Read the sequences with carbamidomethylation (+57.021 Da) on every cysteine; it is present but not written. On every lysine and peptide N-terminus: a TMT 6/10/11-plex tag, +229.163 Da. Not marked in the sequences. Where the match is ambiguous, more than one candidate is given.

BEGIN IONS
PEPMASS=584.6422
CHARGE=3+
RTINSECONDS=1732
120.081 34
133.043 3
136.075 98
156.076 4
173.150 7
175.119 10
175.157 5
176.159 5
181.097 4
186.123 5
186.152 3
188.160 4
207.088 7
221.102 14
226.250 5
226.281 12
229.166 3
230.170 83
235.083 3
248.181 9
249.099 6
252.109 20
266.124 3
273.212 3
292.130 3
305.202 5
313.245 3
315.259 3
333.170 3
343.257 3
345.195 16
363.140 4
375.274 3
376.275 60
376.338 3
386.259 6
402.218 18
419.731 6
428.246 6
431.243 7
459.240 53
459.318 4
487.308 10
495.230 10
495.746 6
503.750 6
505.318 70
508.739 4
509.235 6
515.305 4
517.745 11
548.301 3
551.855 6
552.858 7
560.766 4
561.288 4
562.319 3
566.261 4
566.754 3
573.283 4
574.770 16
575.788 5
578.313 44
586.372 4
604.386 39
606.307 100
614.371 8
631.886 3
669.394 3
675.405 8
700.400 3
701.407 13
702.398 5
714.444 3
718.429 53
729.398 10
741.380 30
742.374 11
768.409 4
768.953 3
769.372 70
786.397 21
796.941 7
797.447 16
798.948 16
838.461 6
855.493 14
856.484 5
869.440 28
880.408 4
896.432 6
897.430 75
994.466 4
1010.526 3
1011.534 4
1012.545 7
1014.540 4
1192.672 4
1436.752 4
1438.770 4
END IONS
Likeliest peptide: DNFYQHNVEK
Estimated probability: 0.99
Error: +0.2 ppm
Intensity explained: 71%
Cleavages seen: 9 of 9
Neutral mass: 1750.905 Da
Residues the ladder does not order: none
Fragment assignments: 120.08: F immonium, 136.08: Y immonium, 230.17: intact tag, 252.11: int. HN, 266.12: int. QH, 292.13: int. YQ, 345.20: b1, 376.28: y1, 419.73: y5-NH3^2, 428.25: y5^2, 431.24: a2, 459.24: b2, 487.31: y2-H2O, 505.32: y2, 508.74: b6-H2O^2, 509.24: b6-NH3^2, 517.75: b6^2, 566.26: b7-NH3^2, 574.77: b7^2, 578.31: a3, 586.37: y3-H2O, 604.39: y3, 606.31: b3, 701.41: y4-NH3, 718.43: y4, 741.38: a4, 769.37: b4, 838.46: y5-NH3, 855.49: y5, 869.44: a5, 880.41: b5-NH3, 897.43: b5

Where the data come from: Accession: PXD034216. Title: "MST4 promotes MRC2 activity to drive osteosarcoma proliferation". Species: Homo sapiens. Conditions of this sample: strain: SaOS-2; material: osteosarcoma cells; tmt mix: MST4 overexpression and empty vector control, three replicates each. The protease used was trypsin. Which instrument and fragmentation? Orbitrap Fusion and HCD.